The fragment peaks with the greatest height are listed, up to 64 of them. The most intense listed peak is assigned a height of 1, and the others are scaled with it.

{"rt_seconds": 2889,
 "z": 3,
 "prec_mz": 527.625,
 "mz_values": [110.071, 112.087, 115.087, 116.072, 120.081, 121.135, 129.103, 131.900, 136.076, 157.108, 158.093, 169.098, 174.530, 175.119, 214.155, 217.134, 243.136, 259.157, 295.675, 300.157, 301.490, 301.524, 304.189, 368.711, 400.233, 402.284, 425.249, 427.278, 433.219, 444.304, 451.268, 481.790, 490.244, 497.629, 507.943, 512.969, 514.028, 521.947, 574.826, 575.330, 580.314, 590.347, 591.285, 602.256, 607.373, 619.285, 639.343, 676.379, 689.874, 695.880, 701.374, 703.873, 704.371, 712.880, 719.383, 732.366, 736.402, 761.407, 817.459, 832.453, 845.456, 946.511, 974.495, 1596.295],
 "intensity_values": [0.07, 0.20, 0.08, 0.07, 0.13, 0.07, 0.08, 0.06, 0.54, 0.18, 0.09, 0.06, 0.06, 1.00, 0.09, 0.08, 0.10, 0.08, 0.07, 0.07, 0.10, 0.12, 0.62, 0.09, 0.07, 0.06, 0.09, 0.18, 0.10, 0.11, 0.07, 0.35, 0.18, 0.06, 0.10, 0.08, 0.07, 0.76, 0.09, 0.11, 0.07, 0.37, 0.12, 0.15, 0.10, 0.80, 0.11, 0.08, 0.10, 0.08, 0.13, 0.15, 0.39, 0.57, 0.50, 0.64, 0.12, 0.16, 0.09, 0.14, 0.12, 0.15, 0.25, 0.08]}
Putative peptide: RFEGELLEYLRR
Est. probability: 0.99
Modifications: none
Chemical formula: C71H113N21O20
Backbone bonds with an ion: 10 of 11
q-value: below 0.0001
Order taken from the database: L10-R11
Peak labels: 175.119 is y1, 619.285 is b5, 521.947 is parent-NH3^3+, 732.366 is b6, 304.189 is y4^2+, 712.880 is y11^2+, 136.076 is immonium Y, 719.383 is y5-NH3, 704.371 is y11-NH3^2+, 590.347 is y4-NH3, 481.790 is y7^2+, 974.495 is b8, 112.087 is immonium R-NH3, 490.244 is b4, 157.108 is y1-H2O, 427.278 is y3-NH3, 703.873 is b11^2+, 602.256 is b5-NH3, 832.453 is y6-NH3, 120.081 is immonium F, 736.402 is y5, 845.456 is b7, 591.285 is a5, 575.330 is y9^2+ isotope, 639.343 is y10^2+, 444.304 is y3, 243.136 is int EL, 433.219 is b3, 607.373 is y4, 368.711 is y5^2+, 425.249 is y6^2+, 817.459 is a7, 574.826 is y9^2+, 158.093 is y1-NH3, 300.157 is int GEL, 295.675 is y4-NH3^2+

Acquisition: Species sampled: Streptomyces peucetius subsp. caesius. Digested with trypsin. Mass spectrometer: Q Exactive HF. Fragmentation method: HCD.